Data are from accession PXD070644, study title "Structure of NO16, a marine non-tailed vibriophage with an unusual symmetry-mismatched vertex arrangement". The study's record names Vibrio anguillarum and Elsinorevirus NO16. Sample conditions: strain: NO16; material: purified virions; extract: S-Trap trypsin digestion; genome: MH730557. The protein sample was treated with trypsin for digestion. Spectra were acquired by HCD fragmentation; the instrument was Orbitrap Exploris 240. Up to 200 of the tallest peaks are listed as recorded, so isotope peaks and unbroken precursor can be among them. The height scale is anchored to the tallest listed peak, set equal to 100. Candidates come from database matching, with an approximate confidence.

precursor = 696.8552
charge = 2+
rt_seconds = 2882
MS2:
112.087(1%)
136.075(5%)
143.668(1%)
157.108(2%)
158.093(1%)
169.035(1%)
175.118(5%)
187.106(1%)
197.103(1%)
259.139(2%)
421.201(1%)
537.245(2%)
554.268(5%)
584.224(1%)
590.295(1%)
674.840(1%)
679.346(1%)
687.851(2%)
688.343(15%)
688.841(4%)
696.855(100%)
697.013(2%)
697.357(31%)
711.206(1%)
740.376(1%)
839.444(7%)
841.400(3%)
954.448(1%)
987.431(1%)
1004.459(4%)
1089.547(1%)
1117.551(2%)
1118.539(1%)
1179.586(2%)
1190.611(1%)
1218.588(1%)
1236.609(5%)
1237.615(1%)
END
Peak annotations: 112.087: immonium R-NH3; 136.075: immonium Y; 157.108: y1-H2O; 158.093: y1-NH3; 175.118: y1; 197.103: b2-NH3; 259.139: y2-NH3; 421.201: b8 2+; 537.245: b5-NH3; 554.268: b5; 590.295: y10 2+; 687.851: precursor-H2O 2+; 688.343: precursor-NH3 2+; 688.841: precursor-NH3 2+ isotope; 696.855: precursor 2+; 697.357: precursor 2+ isotope; 740.376: y6; 839.444: y7; 841.400: b8; 987.431: b9-NH3; 1004.459: b9; 1089.547: a10; 1117.551: b10; 1179.586: y10; 1218.588: b11; 1236.609: y11; 1237.615: y11 isotope
Rank 1: RGPQDVMGYITR (99%)
Formula: C59H97N19O18S | Calculated monoisotopic mass: 1391.6980 Da | Mass error: -1.5 ppm | Share of listed intensity explained: 94% | Cleavages seen: 8 of 11 | Measured neutral mass: 1391.696 Da | Residues whose order the peaks leave open: P3-D5, M7-G8